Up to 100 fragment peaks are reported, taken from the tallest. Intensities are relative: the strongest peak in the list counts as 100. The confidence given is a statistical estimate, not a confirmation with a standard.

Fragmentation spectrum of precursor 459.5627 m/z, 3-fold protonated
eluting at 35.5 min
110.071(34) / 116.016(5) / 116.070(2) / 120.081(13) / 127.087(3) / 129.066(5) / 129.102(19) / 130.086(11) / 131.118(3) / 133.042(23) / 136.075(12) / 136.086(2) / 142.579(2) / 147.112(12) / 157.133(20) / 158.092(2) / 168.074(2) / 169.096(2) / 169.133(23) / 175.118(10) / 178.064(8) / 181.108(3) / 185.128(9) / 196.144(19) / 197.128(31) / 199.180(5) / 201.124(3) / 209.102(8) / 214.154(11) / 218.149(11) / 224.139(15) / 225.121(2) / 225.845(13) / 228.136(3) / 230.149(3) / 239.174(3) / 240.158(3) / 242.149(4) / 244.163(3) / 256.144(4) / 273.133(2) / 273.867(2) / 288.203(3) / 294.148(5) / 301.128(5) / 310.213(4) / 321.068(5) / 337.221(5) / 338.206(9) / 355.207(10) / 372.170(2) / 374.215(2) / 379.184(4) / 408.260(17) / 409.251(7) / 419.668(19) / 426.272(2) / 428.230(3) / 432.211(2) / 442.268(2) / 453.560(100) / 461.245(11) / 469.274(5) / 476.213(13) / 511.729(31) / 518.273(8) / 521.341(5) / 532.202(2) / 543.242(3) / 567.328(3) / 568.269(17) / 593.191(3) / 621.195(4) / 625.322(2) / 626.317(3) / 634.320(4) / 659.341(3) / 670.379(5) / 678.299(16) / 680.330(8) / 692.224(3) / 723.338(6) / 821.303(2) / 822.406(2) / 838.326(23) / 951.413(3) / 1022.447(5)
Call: QLIALC(cam)C(cam)YHAK
Assignment confidence: 99%
Formula: C60H97N17O16S2; Monoisotopic mass: 1375.6741 Da; Mass error: -5.7 ppm; Share of listed intensity explained: 65%; Bond coverage: 9 of 10; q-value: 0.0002
Fragment ions: 147.11: y1+ | 218.15: y2+ | 355.21: y3+ | 518.27: y4+ | 678.30: y5+ | 838.33: y6+ | 419.67: y6++ | 951.41: y7+ | 476.21: y7++ | 1022.45: y8+ | 511.73: y8++ | 568.27: y9++ | 379.18: y9+++ | 242.15: b2+ | 426.27: b4+ | 129.10: y1-H2O+ | 130.09: y1-NH3+ | 201.12: y2-NH3+ | 821.30: y6-NH3+ | 224.14: b2-H2O+ | 225.12: b2-NH3+ | 337.22: b3-H2O+ | 338.21: b3-NH3+ | 408.26: b4-H2O+ | 521.34: b5-H2O+ | 214.15: a2+ | 453.56: p-H2O+++ | 157.13: int(IA-CO) | 181.11: int(HA-CO) | 185.13: int(IA) | 209.10: int(HA) | 273.13: int(YH-CO) | 301.13: int(YH) | 321.07: int(C(cam)C(cam)) | 110.07: imm(H) | 133.04: imm(C(cam)) | 136.08: imm(Y)

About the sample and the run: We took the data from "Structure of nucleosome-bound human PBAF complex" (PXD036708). This one is from Homo sapiens. PBAF (expressed in Expi293F cells) mixed 1:1 with acetylated nucleosome plus ADP-BeF3, cross-linked with DSS, acetone precipitated, reduced, alkylated, trypsin digested, C18 desalted; EASY-nLC, Q Exactive DDA, pLink2 analysis. Sample conditions: strain: Expi293F; material: purified recombinant PBAF complex bound to acetylated nucleosome; treatment: DSS cross-linking with ADP-BeF3. The sample was digested using trypsin. Acquisition details: instrument Q Exactive, fragmentation HCD.